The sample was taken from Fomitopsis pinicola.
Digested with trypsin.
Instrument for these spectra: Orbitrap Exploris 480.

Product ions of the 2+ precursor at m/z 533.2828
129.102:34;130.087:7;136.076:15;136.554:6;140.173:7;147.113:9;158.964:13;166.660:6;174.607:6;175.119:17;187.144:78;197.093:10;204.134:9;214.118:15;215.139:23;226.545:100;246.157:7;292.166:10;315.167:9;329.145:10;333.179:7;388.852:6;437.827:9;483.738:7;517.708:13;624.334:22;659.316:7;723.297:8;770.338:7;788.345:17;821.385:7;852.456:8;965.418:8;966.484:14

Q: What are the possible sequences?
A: VNDLYKEGK [0.99]

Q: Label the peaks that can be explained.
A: y1-18 (129.102) | y1-17 (130.087) | immonium Y (136.076) | y1 (147.113) | b2-17 (197.093) | y2 (204.134) | b2 (214.118) | y3-18 (315.167) | b3 (329.145) | y3 (333.179) | y5 (624.334) | y8 (966.484)

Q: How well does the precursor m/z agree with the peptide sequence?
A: Computed m/z 533.2824, giving +0.8 ppm error.